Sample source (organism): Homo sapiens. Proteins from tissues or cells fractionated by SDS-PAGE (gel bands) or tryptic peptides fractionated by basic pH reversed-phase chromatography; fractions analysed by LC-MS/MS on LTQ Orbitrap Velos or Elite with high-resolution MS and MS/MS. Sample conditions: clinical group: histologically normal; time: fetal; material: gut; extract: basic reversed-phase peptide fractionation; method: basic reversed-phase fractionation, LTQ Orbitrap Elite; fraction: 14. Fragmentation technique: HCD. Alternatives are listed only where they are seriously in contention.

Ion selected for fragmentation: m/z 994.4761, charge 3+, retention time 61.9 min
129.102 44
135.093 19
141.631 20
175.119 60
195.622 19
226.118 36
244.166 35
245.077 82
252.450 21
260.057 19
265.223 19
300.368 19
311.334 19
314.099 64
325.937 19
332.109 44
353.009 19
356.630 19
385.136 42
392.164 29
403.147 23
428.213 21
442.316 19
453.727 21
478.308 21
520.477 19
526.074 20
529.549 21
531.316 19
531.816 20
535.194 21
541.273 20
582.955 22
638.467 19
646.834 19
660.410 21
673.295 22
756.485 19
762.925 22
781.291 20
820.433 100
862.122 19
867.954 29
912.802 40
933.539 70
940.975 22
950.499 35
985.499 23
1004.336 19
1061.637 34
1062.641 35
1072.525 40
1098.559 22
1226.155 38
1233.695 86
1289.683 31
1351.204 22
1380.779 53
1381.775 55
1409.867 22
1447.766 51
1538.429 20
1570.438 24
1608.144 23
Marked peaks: y1 at 175.119, y6 at 660.410, y7 at 820.433, y9^2 at 531.316, b2 at 245.077, b3 at 332.109, b4 at 403.147, b3-H2O at 314.099, b4-H2O at 385.136, y9^2 iso1 at 531.816
First choice: DESAENC(cam)DKSLHTLFGDKLC(cam)TVATLR at M+1 (prob. 90%)
Molecular formula: C124H202N36O45S2 | Monoisotopic mass: 2979.4066 Da | Intensity explained: 24% | Cleavages seen: 7 of 25 | Protein's organism: Homo sapiens | Residues the ladder does not order: D1-E2, E5-D17, K18-L19, T21-L25